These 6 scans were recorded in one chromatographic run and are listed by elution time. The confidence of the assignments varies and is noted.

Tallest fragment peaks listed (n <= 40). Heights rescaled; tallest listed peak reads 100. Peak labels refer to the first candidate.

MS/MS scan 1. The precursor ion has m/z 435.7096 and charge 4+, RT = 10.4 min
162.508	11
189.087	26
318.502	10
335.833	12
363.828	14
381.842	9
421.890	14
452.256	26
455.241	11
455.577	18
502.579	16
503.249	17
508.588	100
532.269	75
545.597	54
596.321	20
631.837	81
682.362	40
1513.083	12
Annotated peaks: 452.256 is y8²⁺ | 532.269 is y9²⁺ | 596.321 is y10²⁺ | 631.837 is y11²⁺ | 682.362 is y12²⁺ | 455.241 is y12³⁺ | 508.588 is y13³⁺ | 189.087 is a2 | 455.577 is y12³⁺ isotope
Peptide matches:
- SEC[Carbamidomethyl]TAKC[Carbamidomethyl]GERSVVTR (0.90)
Modifications: carbamidomethylation on C3 and carbamidomethylation on C7
Error: +0.1 ppm
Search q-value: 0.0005
Protein: ADAMTS-like protein 2 (Adamtsl2, Q7TSK7)
Organism: Mus musculus
Specificity: one end was not made by the enzyme
Residues the ladder does not order: S1-E2, G8-R15

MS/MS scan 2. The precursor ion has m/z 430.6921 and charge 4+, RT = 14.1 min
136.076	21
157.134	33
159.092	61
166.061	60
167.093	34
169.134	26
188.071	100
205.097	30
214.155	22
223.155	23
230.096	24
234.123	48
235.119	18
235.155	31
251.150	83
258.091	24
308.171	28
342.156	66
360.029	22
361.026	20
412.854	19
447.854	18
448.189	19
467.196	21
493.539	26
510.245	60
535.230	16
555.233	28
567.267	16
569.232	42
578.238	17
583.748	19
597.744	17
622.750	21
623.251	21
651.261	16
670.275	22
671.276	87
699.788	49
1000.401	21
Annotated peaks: no ion series assigned
Peptide matches: unknown

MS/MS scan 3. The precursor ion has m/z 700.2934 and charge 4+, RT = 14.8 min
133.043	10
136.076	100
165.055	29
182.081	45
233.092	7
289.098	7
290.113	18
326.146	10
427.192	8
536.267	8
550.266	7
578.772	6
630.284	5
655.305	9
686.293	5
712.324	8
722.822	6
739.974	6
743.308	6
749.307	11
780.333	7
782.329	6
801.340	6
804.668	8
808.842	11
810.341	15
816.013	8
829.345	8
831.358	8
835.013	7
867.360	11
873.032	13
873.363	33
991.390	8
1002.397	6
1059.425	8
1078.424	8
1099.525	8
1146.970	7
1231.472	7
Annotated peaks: 182.081 is y1 | 326.146 is b3 | 427.192 is b4 | 655.305 is b6 | 1099.525 is b10 | 550.266 is b10²⁺ | 630.284 is b11²⁺ | 722.822 is b13²⁺ | 780.333 is b14²⁺ | 808.842 is b15²⁺ | 749.307 is b20³⁺ | 782.329 is b21³⁺ | 816.013 is b22³⁺ | 835.013 is b23³⁺ | 873.032 is b24³⁺ | 831.358 is y7-NH3 | 991.390 is y8-NH3 | 1078.424 is y9-NH3 | 289.098 is internal C[Carbamidomethyl]Q | 133.043 is imm(C(cam)) | 136.076 is imm(Y) | 873.363 is b24³⁺ isotope
Peptide matches:
- STHTLDKC[Carbamidomethyl]GVC[Carbamidomethyl]QGDGSSC[Carbamidomethyl]TH[Carbamidomethyl]VTGNY (0.60)

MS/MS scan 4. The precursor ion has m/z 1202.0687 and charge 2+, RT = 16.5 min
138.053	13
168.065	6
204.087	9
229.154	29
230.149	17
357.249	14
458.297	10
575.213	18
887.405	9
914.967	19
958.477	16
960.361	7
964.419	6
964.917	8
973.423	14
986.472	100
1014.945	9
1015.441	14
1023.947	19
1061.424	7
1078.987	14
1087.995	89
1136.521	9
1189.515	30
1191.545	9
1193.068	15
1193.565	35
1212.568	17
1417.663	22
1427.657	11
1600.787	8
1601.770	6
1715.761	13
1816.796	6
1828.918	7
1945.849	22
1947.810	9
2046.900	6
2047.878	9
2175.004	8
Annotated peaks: 229.154 is y2 | 357.249 is y3 | 458.297 is y4 | 1417.663 is y12 | 1828.918 is y16 | 914.967 is y16²⁺ | 575.213 is b5 | 887.405 is b8 | 986.472 is b9 | 1212.568 is b11 | 1427.657 is b13 | 1715.761 is b15 | 1816.796 is b16 | 1945.849 is b17 | 973.423 is b17²⁺ | 2046.900 is b18 | 1023.947 is b18²⁺ | 1087.995 is b19²⁺ | 1136.521 is b20²⁺ | 964.419 is b17-H2O²⁺ | 964.917 is b17-NH3²⁺ | 1014.945 is b18-H2O²⁺ | 1015.441 is b18-NH3²⁺ | 1078.987 is b19-H2O²⁺ | 958.477 is a9 | 1193.068 is precursor-H2O²⁺ | 1193.565 is precursor-NH3²⁺ | 230.149 is internal KT
Peptide matches:
- C[Pyro-carbamidomethyl]KTSDGRVVPESQC[Carbamidomethyl]QTETKPL (0.70)

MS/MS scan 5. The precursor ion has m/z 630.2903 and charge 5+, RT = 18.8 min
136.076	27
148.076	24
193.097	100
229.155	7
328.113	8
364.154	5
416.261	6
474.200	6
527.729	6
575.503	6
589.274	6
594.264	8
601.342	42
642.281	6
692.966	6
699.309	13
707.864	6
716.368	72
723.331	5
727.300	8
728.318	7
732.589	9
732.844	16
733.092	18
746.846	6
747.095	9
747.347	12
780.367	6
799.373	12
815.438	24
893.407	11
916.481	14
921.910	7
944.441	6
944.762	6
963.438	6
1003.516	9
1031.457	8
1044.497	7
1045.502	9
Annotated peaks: 416.261 is y3 | 601.342 is y5 | 716.368 is y6 | 815.438 is y7 | 916.481 is y8 | 1003.516 is y9 | 893.407 is y15²⁺ | 1044.497 is y18²⁺ | 474.200 is b7²⁺ | 963.438 is b24³⁺ | 193.097 is a1 | 328.113 is internal PDD | 727.300 is internal PDDYVH | 136.076 is imm(Y)
Peptide matches:
- [Carbamidomethyl]-YPDDYVHISSKPC[Carbamidomethyl]DLHC[Carbamidomethyl]STVDGQRQL (0.25)
- YPDDYVH[Carbamidomethyl]ISSKPC[Carbamidomethyl]DLHC[Carbamidomethyl]STVDGQRQL (0.05)

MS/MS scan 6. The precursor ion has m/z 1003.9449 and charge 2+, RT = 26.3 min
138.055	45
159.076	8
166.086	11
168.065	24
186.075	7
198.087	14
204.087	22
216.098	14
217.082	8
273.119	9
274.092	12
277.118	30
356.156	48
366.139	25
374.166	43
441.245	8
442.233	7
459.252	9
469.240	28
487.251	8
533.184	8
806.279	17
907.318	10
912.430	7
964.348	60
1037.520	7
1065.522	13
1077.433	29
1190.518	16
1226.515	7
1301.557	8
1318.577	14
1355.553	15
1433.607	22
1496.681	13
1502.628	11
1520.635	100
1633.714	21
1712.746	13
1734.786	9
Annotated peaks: 166.086 is y1 | 806.279 is y7 | 964.348 is y9 | 1077.433 is y10 | 1190.518 is y11 | 1318.577 is y12 | 1433.607 is y13 | 1520.635 is y14 | 1633.714 is y15 | 159.076 is b2 | 273.119 is b3 | 374.166 is b4 | 487.251 is b5 | 1496.681 is b15 | 1712.746 is b17 | 277.118 is y2-H2O | 1301.557 is y12-NH3 | 1502.628 is y14-H2O | 356.156 is b4-H2O | 469.240 is b5-H2O | 459.252 is a5 | 198.087 is internal NT-H2O | 216.098 is internal NT | 217.082 is internal SE
Peptide matches:
- SANTISDQLLGTGSESEEF plus a sodium ion in place of a proton (+21.982 Da), site not determined (0.90)
Protein: ADAMTS-like protein 2 (Adamtsl2, Q7TSK7)
Organism: Mus musculus

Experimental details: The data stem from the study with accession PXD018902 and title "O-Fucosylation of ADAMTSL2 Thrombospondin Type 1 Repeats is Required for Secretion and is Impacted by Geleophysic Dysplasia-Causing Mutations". The sample is from Mus musculus. Ni-NTA-purified ADAMTSL2-Myc-6xHis denatured in urea, reduced with TCEP, alkylated with iodoacetamide, digested with trypsin or chymotrypsin, ZipTip desalted; nano-LC C18 30 min gradient, Q Exactive positive mode, top-10 HCD data-dependent MS/MS. Digestion was done with chymotrypsin. How were the spectra acquired? On Q Exactive, using HCD.